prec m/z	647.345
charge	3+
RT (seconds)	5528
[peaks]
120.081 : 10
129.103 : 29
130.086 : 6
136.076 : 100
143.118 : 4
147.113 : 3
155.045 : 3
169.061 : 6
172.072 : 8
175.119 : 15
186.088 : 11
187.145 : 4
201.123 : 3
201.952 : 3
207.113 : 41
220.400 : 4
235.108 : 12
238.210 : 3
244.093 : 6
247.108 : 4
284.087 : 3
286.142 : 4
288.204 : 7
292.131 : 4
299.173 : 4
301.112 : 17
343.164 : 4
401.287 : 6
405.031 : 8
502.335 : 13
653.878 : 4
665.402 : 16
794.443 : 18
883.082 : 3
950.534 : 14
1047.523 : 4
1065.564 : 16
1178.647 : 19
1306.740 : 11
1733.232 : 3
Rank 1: YAGNEVKIDGVEYTILR
How sure: confident, 99%
Calculated monoisotopic mass: 1939.0051 Da
Bonds covered: 13 of 16
Order not shown by the fragments: Y1-A2, N4-V6
Assigned peaks: 136.076 imm(Y); 172.072 internal GN; 175.119 y1; 207.113 a2; 235.108 b2; 244.093 internal NE; 286.142 internal IDG; 288.204 y2; 292.131 b3; 343.164 internal NEV; 401.287 y3; 502.335 y4; 653.878 y11²⁺; 665.402 y5; 794.443 y6; 950.534 y8; 1047.523 b10; 1065.564 y9; 1178.647 y10; 1306.740 y11

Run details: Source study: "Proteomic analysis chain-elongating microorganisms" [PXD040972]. Experimental condition: organism: Clostridium kluyveri-dominated enrichment culture; material: cell pellet; medium: mineral medium. Enzymatic digestion was performed using trypsin. Instrument used: Q Exactive. Fragmentation used: HCD.